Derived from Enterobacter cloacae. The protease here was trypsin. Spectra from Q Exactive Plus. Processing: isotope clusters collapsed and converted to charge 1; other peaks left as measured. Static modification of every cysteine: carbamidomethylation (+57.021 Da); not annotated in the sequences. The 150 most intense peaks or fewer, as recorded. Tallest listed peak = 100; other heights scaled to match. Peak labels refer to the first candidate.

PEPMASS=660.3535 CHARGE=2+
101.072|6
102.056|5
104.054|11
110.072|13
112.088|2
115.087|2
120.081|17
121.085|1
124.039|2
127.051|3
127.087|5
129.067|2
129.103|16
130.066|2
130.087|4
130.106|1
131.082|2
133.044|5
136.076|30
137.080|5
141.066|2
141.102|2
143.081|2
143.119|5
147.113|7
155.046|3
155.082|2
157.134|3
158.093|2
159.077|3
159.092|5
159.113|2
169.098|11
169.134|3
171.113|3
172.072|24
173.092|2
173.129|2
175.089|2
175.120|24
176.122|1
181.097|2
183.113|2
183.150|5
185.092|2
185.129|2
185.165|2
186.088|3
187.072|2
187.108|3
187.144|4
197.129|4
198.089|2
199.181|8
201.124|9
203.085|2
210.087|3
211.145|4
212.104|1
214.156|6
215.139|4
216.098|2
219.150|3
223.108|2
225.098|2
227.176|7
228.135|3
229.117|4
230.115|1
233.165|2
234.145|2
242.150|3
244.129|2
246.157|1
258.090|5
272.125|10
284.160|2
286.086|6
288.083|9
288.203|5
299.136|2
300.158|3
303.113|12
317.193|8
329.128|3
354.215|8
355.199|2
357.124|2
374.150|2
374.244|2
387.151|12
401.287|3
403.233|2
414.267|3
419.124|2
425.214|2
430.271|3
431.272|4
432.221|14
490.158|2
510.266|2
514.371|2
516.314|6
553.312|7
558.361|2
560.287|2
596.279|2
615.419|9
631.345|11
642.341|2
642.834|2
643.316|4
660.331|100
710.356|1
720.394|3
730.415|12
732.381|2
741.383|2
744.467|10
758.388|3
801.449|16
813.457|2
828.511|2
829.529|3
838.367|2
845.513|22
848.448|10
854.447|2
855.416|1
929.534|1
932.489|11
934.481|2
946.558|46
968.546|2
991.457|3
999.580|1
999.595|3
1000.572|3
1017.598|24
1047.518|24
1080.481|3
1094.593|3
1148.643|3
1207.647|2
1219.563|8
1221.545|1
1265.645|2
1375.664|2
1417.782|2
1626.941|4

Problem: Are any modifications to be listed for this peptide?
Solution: Nope.

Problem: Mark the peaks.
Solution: 175.120: y1 +R, 288.203: y2 +I, 401.287: y3 +L, 514.371: y4 +L, 615.419: y5 +T, 744.467: y6 +E, 845.513: y7 +T, 946.558: y8 +T, 1017.598: y9 +A, 1148.643: y10 +M, 172.072: b2 +GN, 303.113: b3 +M, 374.150: b4 +A, 158.093: y1-NH3, 929.534: y8-NH3, 999.595: y9-H2O, 1000.572: y9-NH3, 155.046: b2-NH3, 286.086: b3-NH3, 357.124: b4-NH3, 102.056: E immonium, 104.054: M immonium, 112.088: R-NH3 immonium, 176.122: y1 iso1

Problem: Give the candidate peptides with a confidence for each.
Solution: GNMATTETLLIR - 99%

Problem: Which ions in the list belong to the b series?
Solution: b2, b3 and b4.

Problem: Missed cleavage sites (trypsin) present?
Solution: The peptide contains none.

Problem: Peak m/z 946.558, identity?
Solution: The ion y8 accounts for m/z 946.558: the last 8 residues (TTETLLIR), charge 1+.

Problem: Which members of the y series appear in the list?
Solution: y1, y2, y3, y4, y5, y6, y7, y8, y9 and y10.